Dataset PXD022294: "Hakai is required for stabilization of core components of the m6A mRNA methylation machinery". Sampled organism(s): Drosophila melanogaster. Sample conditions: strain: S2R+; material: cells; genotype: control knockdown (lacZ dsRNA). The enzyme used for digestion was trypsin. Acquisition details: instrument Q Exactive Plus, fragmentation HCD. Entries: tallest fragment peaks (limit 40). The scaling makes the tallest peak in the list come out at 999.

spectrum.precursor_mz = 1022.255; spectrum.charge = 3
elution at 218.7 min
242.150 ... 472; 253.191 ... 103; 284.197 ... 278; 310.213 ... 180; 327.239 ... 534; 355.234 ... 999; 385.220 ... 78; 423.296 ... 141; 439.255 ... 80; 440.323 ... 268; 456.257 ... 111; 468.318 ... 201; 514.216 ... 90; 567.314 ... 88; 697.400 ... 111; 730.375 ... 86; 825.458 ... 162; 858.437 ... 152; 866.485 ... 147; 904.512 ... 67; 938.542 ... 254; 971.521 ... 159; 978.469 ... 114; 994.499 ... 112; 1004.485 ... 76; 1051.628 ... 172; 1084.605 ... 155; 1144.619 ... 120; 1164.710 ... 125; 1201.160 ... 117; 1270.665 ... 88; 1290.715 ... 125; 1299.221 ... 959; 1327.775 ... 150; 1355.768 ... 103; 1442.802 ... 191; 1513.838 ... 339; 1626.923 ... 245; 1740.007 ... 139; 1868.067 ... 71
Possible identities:
  AIGLLPVLEQYQLLADYLLLQQLATHK 99%
Modified residues: none
Formula: C144H234N34O39
Calculated monoisotopic mass: 3063.7372 Da
Explained intensity: 85%
Precursor neutral mass: 3063.743 Da
Residues the ladder does not order: A1-G3, P6-V7, E9-Y11, Q22-L23, T25-K27
Peaks accounted for: y3 = 385.220 | y4 = 456.257 | y6 = 697.400 | y7 = 825.458 | y8 = 938.542 | y9 = 1051.628 | y10 = 1164.710 | y11 = 1327.775 | y12 = 1442.802 | y13 = 1513.838 | y14 = 1626.923 | y15 = 1740.007 | y16 = 1868.067 | y19++ = 1144.619 | y20++ = 1201.160 | y22++ = 1299.221 | y23++ = 1355.768 | b3 = 242.150 | b4 = 355.234 | b5 = 468.318 | y22-NH3++ = 1290.715 | a4 = 327.239 | a5 = 440.323 | int. IGL = 284.197 | int. LPV = 310.213 | int. LLPV = 423.296 | int. PVLE = 439.255 | int. PVLEQ = 567.314 | int. PVLEQY = 730.375